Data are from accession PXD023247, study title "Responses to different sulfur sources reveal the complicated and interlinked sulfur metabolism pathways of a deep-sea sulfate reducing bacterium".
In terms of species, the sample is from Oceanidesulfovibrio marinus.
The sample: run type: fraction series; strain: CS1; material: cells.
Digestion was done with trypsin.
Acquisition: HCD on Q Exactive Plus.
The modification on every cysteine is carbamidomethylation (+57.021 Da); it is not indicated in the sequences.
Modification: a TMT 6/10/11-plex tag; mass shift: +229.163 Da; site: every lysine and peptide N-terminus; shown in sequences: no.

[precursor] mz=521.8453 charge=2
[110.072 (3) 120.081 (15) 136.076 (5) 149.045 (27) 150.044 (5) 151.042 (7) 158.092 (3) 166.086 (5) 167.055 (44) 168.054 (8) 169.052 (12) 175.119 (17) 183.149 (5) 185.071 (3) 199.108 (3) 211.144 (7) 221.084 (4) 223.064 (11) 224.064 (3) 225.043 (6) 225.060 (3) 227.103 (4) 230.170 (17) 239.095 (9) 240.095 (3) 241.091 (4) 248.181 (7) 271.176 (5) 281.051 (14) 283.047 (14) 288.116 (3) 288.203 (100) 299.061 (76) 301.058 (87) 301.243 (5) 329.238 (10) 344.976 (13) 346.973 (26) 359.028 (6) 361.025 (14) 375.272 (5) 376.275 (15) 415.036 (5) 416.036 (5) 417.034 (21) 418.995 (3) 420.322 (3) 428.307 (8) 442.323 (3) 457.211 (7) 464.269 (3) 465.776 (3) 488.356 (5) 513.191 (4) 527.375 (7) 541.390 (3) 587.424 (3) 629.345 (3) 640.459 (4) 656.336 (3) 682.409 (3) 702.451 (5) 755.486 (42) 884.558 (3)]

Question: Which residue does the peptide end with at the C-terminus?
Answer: Arginine, R.

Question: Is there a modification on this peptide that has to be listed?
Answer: No, there is none to report.

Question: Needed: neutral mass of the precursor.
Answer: Evaluating 2 × (m/z − 1.00728) gives 1041.676 Da.

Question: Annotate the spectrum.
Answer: y1-NH3 = 158.092 | y1 = 175.119 | whole tag = 230.170 | y2-NH3 = 271.176 | y2 = 288.203 | a1 = 301.243 | b1 = 329.238 | b2 = 428.307 | b3 = 527.375 | b4 = 640.459 | b5 = 755.486

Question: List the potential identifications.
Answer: VVVLDIR - 0.95